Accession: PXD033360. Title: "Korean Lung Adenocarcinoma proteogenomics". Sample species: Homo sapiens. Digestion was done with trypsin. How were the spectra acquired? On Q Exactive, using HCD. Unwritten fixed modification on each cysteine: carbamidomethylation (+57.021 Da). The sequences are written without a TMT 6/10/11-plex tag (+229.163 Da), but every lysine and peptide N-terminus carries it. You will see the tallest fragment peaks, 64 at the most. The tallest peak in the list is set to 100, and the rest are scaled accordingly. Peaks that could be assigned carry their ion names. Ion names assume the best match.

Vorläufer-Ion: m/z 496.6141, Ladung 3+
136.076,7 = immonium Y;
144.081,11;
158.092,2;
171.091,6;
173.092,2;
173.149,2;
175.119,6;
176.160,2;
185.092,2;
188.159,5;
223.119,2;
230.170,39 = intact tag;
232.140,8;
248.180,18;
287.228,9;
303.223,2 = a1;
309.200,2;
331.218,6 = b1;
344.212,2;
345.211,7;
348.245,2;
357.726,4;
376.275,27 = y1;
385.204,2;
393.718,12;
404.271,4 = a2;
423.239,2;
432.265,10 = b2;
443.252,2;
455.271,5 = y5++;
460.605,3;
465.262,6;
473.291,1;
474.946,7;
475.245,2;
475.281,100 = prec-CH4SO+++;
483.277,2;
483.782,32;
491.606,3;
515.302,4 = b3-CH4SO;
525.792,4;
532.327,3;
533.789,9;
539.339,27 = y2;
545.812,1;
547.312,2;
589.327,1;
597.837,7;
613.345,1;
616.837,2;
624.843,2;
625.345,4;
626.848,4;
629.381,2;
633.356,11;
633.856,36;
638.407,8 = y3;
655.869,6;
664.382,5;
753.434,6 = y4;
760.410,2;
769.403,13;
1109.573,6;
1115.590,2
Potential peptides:
  TTM(ox)RDVYK 0.99
Mods: oxidation on M3
Precursor error: -1.0 ppm
Intensity explained: 46%
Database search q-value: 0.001
Protein match: Rab GDP dissociation inhibitor beta (GDI2, P50395)
Residues: 166-173
Protein's organism: Homo sapiens
Neutral mass: 1486.820 Da
Order taken from the database: none